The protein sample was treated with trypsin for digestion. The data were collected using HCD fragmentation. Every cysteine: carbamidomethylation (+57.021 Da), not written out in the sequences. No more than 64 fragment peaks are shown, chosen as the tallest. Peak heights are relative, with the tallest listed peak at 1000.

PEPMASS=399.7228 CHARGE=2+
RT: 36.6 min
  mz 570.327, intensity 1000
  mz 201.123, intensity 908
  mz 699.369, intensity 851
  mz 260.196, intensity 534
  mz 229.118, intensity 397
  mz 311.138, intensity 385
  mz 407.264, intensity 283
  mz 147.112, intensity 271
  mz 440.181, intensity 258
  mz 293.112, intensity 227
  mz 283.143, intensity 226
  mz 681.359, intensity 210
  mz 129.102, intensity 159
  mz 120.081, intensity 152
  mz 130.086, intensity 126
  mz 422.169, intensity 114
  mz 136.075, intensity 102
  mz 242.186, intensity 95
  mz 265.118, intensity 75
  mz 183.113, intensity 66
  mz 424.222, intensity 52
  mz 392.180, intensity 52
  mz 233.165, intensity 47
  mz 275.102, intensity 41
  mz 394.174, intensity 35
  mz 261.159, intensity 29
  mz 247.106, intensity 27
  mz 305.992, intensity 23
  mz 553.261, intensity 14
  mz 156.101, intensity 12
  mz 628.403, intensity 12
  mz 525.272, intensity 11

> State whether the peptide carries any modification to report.
No reportable modification.

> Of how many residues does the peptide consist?
Its length is 6 residues.

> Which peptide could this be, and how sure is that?
#1 VEYFLK (firm, 99%)

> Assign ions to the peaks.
{"F immonium": 120.081, "y1-H2O": 129.102, "y1-NH3": 130.086, "Y immonium": 136.075, "y1": 147.112, "a2": 201.123, "b2": 229.118, "int. FL-CO": 233.165, "y2-H2O": 242.186, "y2": 260.196, "int. FL": 261.159, "int. EY-CO": 265.118, "int. EY-H2O": 275.102, "int. YF-CO": 283.143, "int. EY": 293.112, "int. YF": 311.138, "b3": 392.180, "y3": 407.264, "int. EYF-H2O": 422.169, "int. YFL": 424.222, "int. EYF": 440.181, "int. EYFL": 553.261, "y4": 570.327, "y5-H2O": 681.359, "y5": 699.369}

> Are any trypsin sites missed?
Zero.

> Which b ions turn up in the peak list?
b2 and b3.